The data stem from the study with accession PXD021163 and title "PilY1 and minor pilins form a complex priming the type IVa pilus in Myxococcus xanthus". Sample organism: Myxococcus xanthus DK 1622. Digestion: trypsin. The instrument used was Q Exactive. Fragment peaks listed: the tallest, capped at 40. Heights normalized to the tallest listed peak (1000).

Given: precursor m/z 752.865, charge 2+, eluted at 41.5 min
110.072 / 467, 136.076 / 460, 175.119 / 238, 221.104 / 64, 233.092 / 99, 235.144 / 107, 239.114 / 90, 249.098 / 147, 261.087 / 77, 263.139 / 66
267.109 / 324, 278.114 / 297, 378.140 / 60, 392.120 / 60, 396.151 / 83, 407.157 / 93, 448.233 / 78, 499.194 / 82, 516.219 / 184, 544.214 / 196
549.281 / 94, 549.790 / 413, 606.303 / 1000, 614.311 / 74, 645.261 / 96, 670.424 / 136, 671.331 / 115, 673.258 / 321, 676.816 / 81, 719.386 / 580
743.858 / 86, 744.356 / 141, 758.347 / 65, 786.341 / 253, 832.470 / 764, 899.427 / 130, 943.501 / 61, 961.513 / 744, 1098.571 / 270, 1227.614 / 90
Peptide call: YNEHELIGTC(cam)LR
Posterior probability: 99%
PTMs: carbamidomethylation on C10
Monoisotopic mass: 1503.7140 Da
Share of listed intensity explained: 92%
Bonds covered: 10 of 11
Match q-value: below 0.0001
Organism: Myxococcus xanthus
Residues the ladder does not order: C10-L11
Labelled peaks: 175.119 is y1; 448.233 is y3; 549.281 is y4; 606.303 is y5; 719.386 is y6; 832.470 is y7; 961.513 is y8; 1098.571 is y9; 549.790 is y9²⁺; 1227.614 is y10; 614.311 is y10²⁺; 671.331 is y11²⁺; 278.114 is b2; 407.157 is b3; 544.214 is b4; 673.258 is b5; 786.341 is b6; 899.427 is b7; 943.501 is y8-H2O; 261.087 is b2-NH3; 516.219 is a4; 645.261 is a5; 758.347 is a6; 743.858 is p-H2O²⁺; 744.356 is p-NH3²⁺; 239.114 is int EH-CO; 249.098 is int EH-H2O; 267.109 is int EH; 378.140 is int EHE-H2O; 396.151 is int EHE; 110.072 is imm H; 136.076 is imm Y